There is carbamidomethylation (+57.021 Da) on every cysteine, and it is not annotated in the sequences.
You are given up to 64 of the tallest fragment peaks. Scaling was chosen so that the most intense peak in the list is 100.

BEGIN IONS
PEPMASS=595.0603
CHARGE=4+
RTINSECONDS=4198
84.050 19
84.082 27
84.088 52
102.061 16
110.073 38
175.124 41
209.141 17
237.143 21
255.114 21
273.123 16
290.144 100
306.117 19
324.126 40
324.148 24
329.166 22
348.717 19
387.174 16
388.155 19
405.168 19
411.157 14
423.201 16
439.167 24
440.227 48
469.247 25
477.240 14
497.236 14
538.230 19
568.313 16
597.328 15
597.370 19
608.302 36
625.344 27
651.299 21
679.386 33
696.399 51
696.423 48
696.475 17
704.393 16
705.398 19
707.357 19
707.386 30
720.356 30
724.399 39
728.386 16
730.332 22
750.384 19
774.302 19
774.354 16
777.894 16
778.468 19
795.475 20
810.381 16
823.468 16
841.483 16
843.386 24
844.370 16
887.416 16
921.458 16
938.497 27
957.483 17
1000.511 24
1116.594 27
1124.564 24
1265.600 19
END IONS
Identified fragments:
110.073 → imm(H)
273.123 → y2-NH3+
290.144 → y2+
306.117 → internal GEH-H2O
324.126 → internal GEH
387.174 → y6-H2O++
405.168 → y3+
440.227 → b4-NH3+
608.302 → b6-NH3+
625.344 → b6+
707.386 → b7-NH3+
720.356 → y12++
724.399 → b7+
728.386 → b14-H2O++
750.384 → y20+++
777.894 → y13++
795.475 → a8+
823.468 → b8+
887.416 → y7-NH3+
921.458 → b9-NH3+
938.497 → b9+
1000.511 → y8-NH3+
1116.594 → y9+
1124.564 → b11+
Possible identities:
  KGDRPAVVN(deam)GEHVIITERDDR	85%
Monoisotopic mass: 2376.2146 Da | Precursor mass error: -1.0 ppm | Bonds covered: 9 of 20 | Observed mass: 2376.212 Da

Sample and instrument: The sample: organism: Helicobacter pylori. The protein sample was treated with trypsin for digestion.